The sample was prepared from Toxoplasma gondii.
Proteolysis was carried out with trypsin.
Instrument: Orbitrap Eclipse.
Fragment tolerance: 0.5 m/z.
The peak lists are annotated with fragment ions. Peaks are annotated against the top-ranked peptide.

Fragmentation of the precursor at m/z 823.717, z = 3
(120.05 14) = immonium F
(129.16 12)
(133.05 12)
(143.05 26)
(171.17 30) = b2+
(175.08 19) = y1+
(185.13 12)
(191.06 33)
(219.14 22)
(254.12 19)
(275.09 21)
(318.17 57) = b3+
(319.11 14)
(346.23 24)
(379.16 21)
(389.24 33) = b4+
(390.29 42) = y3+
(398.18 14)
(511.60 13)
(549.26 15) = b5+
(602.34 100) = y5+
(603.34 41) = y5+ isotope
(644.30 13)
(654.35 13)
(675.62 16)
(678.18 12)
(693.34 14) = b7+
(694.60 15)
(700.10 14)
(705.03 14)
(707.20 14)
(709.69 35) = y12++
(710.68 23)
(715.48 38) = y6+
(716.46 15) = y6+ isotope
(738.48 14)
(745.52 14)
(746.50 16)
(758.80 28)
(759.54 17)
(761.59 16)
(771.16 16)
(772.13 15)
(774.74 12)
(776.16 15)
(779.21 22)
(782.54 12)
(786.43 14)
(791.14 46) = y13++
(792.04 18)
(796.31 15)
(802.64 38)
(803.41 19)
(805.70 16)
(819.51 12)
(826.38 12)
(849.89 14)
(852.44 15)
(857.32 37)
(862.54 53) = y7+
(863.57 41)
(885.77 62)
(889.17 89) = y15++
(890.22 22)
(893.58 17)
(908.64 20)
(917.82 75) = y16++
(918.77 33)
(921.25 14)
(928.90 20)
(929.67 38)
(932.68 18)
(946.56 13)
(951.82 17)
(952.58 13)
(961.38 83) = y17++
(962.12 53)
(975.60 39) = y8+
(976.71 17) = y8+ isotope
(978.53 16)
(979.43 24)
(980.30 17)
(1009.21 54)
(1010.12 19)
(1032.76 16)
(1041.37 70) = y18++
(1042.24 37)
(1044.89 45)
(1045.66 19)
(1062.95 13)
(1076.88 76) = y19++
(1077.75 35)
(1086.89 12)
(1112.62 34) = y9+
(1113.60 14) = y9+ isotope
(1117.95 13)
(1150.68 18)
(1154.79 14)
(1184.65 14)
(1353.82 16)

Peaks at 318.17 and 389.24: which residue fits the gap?
Observed 71.07, residue mass 71.04, matched to alanine (A).

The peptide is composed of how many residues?
The peptide is 22 residues long.

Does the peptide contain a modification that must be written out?
Yes. Mods: oxidation on M3, carbamidomethylation on C5 and oxidation on M12.

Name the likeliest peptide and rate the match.
1. AVM[Oxidation]AC[Carbamidomethyl]SGPVYSM[Oxidation]AHLFLPDSQR (0.99)

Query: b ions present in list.
b2, b3, b4, b5 and b7.

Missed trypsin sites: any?
None.